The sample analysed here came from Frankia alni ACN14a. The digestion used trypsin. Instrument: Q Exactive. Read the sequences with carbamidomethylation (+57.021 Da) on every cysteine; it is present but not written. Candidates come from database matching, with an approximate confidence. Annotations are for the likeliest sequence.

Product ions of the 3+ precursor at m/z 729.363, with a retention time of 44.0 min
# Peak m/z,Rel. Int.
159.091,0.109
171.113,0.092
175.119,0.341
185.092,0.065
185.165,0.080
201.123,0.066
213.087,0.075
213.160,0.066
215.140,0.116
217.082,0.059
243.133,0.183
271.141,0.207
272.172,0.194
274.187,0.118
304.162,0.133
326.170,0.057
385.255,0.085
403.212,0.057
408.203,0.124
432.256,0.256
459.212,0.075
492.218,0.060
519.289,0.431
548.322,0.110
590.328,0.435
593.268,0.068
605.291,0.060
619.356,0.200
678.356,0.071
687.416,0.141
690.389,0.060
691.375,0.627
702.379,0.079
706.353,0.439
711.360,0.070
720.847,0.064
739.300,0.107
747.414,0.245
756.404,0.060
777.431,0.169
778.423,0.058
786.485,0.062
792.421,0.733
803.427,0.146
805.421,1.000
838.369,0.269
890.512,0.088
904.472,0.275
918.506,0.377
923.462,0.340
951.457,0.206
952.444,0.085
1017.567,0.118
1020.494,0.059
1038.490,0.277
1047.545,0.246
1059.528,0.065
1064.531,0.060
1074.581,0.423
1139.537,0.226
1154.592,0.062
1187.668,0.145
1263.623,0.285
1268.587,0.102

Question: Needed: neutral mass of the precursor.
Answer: Applying (m/z − 1.00728) × 3 yields 2185.067 Da.

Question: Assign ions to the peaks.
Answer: 175.119 [y1 +R] | 274.187 [y2 +V] | 432.256 [y4 +GT] | 519.289 [y5 +S] | 590.328 [y6 +A] | 691.375 [y7 +T] | 792.421 [y8 +T] | 923.462 [y9 +M] | 1038.490 [y10 +D] | 1139.537 [y11 +T] | 1268.587 [y12 +E] | 492.218 [b4] | 593.268 [b5 +T] | 706.353 [b6 +L] | 805.421 [b7 +V] | 403.212 [b7(2+)] | 918.506 [b8 +L] | 1047.545 [b9 +E] | 1263.623 [b11 +TD] | 678.356 [a6] | 777.431 [a7] | 890.512 [a8] | 185.165 [int(LV-CO)] | 201.123 [int(TV)] | 213.160 [int(LV)] | 215.140 [int(TL)] | 217.082 [int(DT)] | 243.133 [int(LE)] | 459.212 [int(LETD)]

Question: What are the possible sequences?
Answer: YRGDTLVLETDMTTASGTVR 0.99
Likely interfering peptide: AAQLGLTTAVVEER (2+, m/z 729.40): 271.141 [b3] | 304.162 [y2] | 702.379 [y6] | 803.427 [y7] | 904.472 [y8] | 1074.581 [y10] | 1187.668 [y11]